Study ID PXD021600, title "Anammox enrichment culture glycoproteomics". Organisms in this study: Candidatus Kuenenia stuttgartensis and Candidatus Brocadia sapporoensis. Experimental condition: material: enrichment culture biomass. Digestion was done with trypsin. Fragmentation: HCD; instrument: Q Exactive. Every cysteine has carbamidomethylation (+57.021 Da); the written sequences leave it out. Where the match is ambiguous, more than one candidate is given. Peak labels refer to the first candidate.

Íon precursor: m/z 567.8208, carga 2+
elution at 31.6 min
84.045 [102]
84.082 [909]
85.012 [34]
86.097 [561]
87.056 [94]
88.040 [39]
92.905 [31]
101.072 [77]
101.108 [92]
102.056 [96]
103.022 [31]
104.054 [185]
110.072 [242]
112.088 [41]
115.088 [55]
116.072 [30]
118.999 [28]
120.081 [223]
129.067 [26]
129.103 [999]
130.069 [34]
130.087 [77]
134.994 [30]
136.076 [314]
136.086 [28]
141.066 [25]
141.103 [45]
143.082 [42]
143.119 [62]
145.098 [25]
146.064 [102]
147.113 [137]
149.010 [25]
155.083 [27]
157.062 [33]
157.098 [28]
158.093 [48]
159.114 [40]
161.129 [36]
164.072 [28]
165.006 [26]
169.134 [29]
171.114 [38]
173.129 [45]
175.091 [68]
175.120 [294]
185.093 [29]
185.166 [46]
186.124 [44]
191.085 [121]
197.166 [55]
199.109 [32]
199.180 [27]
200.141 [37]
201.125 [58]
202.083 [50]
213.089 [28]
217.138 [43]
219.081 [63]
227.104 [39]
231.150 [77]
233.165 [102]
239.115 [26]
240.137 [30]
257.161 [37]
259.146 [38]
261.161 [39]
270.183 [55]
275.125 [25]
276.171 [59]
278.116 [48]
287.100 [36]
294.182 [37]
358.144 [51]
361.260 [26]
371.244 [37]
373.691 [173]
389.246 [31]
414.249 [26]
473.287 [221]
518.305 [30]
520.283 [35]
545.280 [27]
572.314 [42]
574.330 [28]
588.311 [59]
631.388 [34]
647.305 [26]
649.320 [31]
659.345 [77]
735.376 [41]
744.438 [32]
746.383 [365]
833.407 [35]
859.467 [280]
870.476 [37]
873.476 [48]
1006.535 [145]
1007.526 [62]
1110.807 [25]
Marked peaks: y(1) (175.120); y(5) (473.287); y(6) (588.311); y(7) (659.345); y(8) (746.383); y(8)++ (373.691); y(9) (859.467); y(10) (1006.535); b(2) (276.171); y(1)-NH3 (158.093); b(2)-NH3 (259.146); b(3)-H2O (371.244); a(1) (101.108); a(3) (361.260); imm(K-NH3) (84.082); imm(L/I) (86.097); imm(D) (88.040); imm(R-NH3) (112.088); imm(F) (120.081)
ID: KFISADGGLAR
Certainty: 0.99
Chemical formula: C50H83N15O15; Monoisotopic mass: 1133.6193 Da; Share of listed intensity explained: 42%; Backbone bonds with an ion: 7 of 10; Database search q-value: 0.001; From protein: CO-methylating acetyl-CoA synthase (acsB, Q1PYY9); Position in protein: 655-665; Residues the ladder does not order: G7-A10